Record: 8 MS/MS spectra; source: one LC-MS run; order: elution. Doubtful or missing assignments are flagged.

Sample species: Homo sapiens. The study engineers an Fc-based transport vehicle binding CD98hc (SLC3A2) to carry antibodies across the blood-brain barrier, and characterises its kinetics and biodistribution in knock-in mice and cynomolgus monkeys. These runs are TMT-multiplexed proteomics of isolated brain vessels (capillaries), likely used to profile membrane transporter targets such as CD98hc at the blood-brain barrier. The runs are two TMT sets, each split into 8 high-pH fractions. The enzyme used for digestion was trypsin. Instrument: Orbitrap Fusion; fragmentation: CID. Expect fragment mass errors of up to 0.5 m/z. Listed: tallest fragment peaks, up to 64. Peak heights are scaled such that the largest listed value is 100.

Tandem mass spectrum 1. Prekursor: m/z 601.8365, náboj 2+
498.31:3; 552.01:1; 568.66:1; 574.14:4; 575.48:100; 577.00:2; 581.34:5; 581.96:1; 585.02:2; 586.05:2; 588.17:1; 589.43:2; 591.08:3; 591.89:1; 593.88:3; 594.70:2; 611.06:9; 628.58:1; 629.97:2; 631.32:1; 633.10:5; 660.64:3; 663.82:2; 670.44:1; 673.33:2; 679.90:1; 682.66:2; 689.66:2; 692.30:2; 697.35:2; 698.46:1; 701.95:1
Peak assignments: none made
Peptide call: unidentified

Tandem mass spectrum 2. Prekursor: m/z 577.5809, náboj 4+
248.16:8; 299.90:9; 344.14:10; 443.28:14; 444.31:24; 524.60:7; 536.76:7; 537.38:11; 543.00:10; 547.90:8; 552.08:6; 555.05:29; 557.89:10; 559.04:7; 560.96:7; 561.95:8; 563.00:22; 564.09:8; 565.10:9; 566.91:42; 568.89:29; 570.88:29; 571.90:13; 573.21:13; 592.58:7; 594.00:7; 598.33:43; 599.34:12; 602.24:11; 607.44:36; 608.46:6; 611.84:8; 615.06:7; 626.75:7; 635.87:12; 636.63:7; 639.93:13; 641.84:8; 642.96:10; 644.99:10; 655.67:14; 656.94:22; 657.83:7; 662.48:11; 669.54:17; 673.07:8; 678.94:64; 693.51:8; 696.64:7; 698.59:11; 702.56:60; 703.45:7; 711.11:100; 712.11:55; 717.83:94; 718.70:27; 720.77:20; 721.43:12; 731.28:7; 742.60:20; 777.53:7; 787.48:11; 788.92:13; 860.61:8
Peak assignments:
y12^2	711.11
b15^3	678.94
y5	598.33
b8^2	607.44
b5^2	444.31
b9^2	656.94
b10^2	720.77
b2	443.28
y16^3	655.67
precursor-H2O^4	573.21
y13^2	788.92
y5 13C	599.34
y11^2	662.48
b1	344.14
y5^2	299.90
y10^2	611.84
y9^2	547.90
b4	731.28
b11^2	777.53
Peptide call: [TMT6plex]-NVQC[Carbamidomethyl]RPTQVQLRPVQVR, probability 99%
Theoretical neutral mass: 2306.2956 Da | Protein's organism: Homo sapiens

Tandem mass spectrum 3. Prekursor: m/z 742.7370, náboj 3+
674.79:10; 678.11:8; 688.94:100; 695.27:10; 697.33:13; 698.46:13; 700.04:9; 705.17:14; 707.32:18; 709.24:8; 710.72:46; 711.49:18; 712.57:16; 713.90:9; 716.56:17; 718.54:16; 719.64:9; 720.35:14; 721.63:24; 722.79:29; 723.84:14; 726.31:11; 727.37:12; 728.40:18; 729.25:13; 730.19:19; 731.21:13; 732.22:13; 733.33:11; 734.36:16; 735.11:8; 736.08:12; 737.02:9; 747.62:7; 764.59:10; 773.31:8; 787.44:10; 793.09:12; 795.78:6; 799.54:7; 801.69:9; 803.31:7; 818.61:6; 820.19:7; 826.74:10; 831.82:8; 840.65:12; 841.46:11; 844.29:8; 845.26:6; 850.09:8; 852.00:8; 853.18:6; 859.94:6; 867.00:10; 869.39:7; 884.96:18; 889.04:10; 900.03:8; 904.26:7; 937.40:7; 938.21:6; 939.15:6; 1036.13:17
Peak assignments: none made
Peptide call: none found

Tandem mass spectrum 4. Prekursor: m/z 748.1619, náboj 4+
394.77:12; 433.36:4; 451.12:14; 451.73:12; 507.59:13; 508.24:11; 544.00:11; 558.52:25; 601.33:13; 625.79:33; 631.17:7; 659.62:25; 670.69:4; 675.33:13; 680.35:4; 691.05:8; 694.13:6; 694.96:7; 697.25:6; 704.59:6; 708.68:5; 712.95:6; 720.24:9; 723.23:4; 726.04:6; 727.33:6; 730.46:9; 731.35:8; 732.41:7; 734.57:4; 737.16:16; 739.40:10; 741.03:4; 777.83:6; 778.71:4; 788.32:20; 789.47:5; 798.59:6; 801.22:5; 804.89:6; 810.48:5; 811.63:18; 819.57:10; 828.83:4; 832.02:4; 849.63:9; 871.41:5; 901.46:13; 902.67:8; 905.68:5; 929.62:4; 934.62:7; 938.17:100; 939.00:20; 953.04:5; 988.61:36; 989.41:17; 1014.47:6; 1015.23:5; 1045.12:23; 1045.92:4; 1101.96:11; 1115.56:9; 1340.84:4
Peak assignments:
y17^2	938.17
y18^2	988.61
y17^3	625.79
y12^2 or y18^3	659.62
y19^2	1045.12
b5	788.32
b4	675.33
b6	901.46
b5^2	394.77
y20^2	1101.96
b8	1115.56
b7	1014.47
b5 13C	789.47
y13^2	723.23
Peptide call: [TMT6plex]-VSQMLILTPFQGQGHGAQLLETVHR, probability 90%
Theoretical neutral mass: 2988.6170 Da | Protein's organism: Homo sapiens

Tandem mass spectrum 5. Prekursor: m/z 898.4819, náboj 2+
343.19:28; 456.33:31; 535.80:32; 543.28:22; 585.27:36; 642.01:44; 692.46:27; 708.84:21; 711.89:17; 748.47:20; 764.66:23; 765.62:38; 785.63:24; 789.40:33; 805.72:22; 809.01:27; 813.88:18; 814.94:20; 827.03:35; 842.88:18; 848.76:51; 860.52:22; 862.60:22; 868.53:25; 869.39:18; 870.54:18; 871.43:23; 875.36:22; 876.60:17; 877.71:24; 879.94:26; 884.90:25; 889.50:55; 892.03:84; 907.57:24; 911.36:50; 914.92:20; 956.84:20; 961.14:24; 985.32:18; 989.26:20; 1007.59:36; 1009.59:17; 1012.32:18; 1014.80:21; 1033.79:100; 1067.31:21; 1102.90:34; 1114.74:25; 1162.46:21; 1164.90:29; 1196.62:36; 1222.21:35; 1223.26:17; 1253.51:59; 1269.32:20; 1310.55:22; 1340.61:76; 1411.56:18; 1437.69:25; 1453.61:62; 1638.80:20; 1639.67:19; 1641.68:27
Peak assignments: none made
Peptide call: unknown

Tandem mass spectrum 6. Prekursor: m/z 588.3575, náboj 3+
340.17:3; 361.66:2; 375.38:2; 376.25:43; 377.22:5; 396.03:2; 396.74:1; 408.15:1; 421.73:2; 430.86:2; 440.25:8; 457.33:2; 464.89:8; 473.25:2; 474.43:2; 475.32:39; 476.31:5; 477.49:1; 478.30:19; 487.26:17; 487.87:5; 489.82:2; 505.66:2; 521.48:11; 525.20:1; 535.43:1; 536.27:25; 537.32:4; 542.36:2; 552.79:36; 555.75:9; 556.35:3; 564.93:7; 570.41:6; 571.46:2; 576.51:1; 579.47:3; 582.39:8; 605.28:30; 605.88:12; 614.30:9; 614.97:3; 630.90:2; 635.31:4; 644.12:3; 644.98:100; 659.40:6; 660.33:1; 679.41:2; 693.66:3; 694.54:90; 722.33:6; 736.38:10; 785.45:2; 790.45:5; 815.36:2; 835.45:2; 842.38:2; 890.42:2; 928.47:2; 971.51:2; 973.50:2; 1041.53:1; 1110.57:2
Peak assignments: none made
Peptide call: no reliable match

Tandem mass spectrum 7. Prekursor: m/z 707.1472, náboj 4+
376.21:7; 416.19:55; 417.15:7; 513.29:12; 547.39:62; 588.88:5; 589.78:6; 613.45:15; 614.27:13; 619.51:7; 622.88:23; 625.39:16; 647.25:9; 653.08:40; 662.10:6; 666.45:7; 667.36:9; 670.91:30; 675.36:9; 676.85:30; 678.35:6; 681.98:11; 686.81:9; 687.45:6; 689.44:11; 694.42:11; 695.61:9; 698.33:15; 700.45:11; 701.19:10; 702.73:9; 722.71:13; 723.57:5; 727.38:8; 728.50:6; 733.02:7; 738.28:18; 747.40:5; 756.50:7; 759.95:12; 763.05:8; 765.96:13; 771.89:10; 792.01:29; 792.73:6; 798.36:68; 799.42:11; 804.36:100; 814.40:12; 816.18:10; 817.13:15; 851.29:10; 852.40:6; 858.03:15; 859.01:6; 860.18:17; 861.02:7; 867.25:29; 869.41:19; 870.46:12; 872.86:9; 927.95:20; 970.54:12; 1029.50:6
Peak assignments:
y23^3	804.36
y8	798.36
b8^2	547.39
b2	416.19
b16^3	653.08
y9	869.41
b14^2	860.18
y6	614.27
y10	970.54
b12^2	759.95
y5 or b3	513.29
y9 13C	870.46
y8 13C	799.42
y22^3 or b20^3	771.89
precursor-H2O^4	702.73
y7	727.38
b2 13C	417.15
y20^2	1029.50
y12-H2O^2	588.88
y14^2	747.40
Peptide call: [TMT6plex]-ADPVRPIDPAAWLSHTAALTGALPR, probability 98%
Theoretical neutral mass: 2824.5551 Da | Protein's organism: Homo sapiens

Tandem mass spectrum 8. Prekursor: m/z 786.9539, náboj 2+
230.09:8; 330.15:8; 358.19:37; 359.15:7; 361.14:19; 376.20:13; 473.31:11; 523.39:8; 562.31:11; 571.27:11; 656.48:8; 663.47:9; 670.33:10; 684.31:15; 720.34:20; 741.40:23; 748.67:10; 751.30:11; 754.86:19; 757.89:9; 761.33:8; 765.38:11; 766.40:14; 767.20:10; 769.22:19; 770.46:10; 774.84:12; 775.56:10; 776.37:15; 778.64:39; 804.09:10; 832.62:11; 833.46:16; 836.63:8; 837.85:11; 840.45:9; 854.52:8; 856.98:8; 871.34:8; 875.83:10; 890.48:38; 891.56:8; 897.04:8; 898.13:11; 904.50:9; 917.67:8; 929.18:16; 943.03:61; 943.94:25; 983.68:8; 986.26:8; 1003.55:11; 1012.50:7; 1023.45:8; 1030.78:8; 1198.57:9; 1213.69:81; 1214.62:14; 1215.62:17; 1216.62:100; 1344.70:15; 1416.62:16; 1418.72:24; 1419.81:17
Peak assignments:
b1	358.19
y4	741.40
y8	1215.62
y1	376.20
b5	832.62
y3	670.33
y8-NH3	1198.57
y5	840.45
y2	523.39
a1	330.15
Peptide call: [TMT6plex]-QPFMVAFFK[TMT6plex], probability 85%
Theoretical neutral mass: 1571.8940 Da